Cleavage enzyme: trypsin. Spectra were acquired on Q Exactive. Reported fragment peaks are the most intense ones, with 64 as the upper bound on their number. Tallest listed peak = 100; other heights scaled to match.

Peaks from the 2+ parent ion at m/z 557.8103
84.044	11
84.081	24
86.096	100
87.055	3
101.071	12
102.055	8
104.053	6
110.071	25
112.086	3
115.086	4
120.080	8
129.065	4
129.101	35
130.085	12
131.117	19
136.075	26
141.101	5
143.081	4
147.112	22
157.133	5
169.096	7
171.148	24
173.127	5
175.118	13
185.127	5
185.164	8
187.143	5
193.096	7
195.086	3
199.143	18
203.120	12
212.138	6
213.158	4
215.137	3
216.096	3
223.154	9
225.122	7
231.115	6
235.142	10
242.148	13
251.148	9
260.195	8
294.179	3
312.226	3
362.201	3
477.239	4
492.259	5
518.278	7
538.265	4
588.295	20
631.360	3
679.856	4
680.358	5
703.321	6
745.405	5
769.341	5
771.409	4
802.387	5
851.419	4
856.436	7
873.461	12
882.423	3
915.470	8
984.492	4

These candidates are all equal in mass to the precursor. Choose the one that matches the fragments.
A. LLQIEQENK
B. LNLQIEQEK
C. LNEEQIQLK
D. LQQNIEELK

D.

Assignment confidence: firm, 99%
Fragment ions: 147.112 y1+, 260.195 y2+, 518.278 y4+, 631.360 y5+, 745.405 y6+, 873.461 y7+, 242.148 b2+, 129.101 y1-H2O+, 130.085 y1-NH3+, 856.436 y7-NH3+, 984.492 y8-NH3+, 492.259 y8-H2O++, 225.122 b2-NH3+, 84.044 immonium E-H2O, 84.081 immonium K-NH3, 86.096 immonium L/I, 87.055 immonium N, 101.071 immonium Q, 102.055 immonium E